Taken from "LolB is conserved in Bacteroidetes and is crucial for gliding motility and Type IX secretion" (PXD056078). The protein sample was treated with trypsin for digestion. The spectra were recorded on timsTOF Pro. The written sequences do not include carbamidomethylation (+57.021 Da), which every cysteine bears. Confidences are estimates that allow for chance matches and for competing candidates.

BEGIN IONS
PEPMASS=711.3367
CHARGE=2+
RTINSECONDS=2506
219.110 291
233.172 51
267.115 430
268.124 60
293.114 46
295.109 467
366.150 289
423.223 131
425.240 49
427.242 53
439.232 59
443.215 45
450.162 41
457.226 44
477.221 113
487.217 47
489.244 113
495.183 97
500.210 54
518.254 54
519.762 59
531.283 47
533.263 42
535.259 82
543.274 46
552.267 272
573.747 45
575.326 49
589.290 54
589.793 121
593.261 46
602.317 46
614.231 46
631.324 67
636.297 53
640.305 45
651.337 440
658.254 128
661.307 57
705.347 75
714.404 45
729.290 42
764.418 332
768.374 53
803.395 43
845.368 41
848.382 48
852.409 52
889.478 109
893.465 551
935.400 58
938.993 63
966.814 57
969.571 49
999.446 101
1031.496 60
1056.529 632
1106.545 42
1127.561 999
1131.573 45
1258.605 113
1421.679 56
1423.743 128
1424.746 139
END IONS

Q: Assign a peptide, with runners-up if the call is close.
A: {"YMAYEIVEFEK": "firm, 99%"}

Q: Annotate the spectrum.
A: a2 267.115; internal-YE 293.114; b2 295.109; b3 366.150; y3 423.223; y8-18^2 519.762; y4 552.267; y5 651.337; b5 658.254; y6 764.418; b7-18 852.409; y7 893.465; b8 999.446; y8 1056.529; y9 1127.561; y10 1258.605